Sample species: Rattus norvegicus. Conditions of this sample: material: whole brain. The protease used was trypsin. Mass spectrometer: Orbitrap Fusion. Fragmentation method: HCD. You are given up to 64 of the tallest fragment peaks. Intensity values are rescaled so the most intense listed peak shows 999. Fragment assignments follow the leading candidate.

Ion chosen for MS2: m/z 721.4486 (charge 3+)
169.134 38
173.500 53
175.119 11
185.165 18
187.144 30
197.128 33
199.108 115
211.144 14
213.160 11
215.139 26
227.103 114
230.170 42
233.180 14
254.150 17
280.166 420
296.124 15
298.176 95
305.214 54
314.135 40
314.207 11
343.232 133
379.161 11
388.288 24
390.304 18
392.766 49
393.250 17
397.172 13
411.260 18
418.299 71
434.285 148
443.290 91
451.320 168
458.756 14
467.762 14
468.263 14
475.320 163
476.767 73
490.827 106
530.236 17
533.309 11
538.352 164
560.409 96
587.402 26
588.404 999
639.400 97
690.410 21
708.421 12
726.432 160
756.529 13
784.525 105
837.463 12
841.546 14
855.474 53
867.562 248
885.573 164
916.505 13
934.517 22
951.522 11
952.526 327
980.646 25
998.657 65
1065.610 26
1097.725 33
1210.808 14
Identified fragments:
- 451.320: y1+
- 538.352: y2+
- 639.400: y3+
- 726.432: y4+
- 855.474: y5+
- 952.526: y6+
- 476.767: y6++
- 1065.610: y7+
- 533.309: y7++
- 418.299: b1+
- 475.320: b2+
- 588.404: b3+
- 784.525: b5+
- 885.573: b6+
- 998.657: b7+
- 1097.725: b8+
- 1210.808: b9+
- 708.421: y4-H2O+
- 837.463: y5-H2O+
- 934.517: y6-H2O+
- 467.762: y6-H2O++
- 867.562: b6-H2O+
- 980.646: b7-H2O+
- 390.304: a1+
- 560.409: a3+
- 756.529: a5+
- 169.134: internal-PV-CO
- 185.165: internal-IV-CO
- 187.144: internal-TI-CO
- 197.128: internal-PV
- 199.108: internal-PE-CO
- 211.144: internal-IP
- 213.160: internal-IV
- 215.139: internal-TI
- 227.103: internal-PE
- 280.166: internal-PVT-H2O
- 296.124: internal-PES-H2O
- 298.176: internal-PVT
- 314.135: internal-PES
- 314.207: internal-VTI
- 411.260: internal-IPVT
- 305.214: tag ion
- 468.263: y6-H2O++ iso1
Candidate: (tmtpro)-LGIPVTIVLPESTSK(tmtpro), confident, 99%
Modified residues: a TMTpro tag on the N-terminus and a TMTpro tag on K15; Molecular formula: C87[13C]14H174N18[15N]4O28; Monoisotopic mass: 2161.3219 Da; Mass error: +1.0 ppm; Matched intensity: 83%; Observed mass: 2161.324 Da; Order not fixed by the main ion series: P4-V5